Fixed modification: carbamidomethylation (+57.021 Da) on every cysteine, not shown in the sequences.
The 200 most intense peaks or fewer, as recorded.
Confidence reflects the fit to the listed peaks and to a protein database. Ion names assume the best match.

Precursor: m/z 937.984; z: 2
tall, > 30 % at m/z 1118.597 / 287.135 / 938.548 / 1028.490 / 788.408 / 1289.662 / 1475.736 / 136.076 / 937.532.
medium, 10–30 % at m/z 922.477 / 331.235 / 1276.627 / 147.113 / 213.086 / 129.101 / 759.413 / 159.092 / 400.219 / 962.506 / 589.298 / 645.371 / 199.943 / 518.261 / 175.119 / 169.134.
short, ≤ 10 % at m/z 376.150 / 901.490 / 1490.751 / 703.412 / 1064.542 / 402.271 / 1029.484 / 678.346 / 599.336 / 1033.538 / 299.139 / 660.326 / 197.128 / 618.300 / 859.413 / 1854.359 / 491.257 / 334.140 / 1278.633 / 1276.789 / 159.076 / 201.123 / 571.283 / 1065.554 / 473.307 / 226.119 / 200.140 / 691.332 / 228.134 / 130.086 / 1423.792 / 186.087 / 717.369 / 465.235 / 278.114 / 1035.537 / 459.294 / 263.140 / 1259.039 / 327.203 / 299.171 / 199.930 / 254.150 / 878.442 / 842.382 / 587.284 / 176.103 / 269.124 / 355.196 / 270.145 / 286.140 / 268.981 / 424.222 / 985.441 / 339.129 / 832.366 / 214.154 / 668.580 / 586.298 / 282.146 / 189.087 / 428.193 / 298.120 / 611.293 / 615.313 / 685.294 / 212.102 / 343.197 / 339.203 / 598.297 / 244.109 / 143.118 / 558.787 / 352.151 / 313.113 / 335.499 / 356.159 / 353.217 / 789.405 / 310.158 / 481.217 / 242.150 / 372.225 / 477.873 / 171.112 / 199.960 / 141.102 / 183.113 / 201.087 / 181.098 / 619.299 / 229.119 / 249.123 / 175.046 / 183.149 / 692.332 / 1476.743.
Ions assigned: 129.101 y1-H2O, 130.086 y1-NH3, 136.076 immonium Y, 147.113 y1, 159.076 b2, 159.092 immonium W, 169.134 int(PV-CO), 186.087 int(GQ), 197.128 int(PV), 212.102 int(NP), 214.154 int(QL-CO), 242.150 int(QL), 244.109 int(WG), 263.140 int(VY), 269.124 b3-H2O, 278.114 int(YN), 287.135 b3, 299.171 int(GQL), 331.235 y3, 372.225 a4, 400.219 b4, 459.294 y4, 586.298 b5, 645.371 y5, 759.413 y6, 922.477 y7, 1118.597 y9, 1289.662 y11, 1475.736 y12, 1476.743 y12 M+1
Call: TGQLWGNPVYNWQALK
Estimated probability: 99%
Modified residues: none | Molecular formula: C88H127N23O23 | Calculated mass: 1873.9475 Da | Intensity explained: 43% | Bond coverage: 11 of 15 | Protein: 4-alpha-glucanotransferase (malQ, A0AAE6ITW5) | Residues: 272-287 | Measured neutral mass: 1873.953 Da | Residues the ladder does not order: T1-G2, G6-N7, P8-V9, A14-L15

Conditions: The sample: organism: Treponema phagedenis; material: cell pellet. Proteolysis: trypsin. Acquisition instrument: Q Exactive.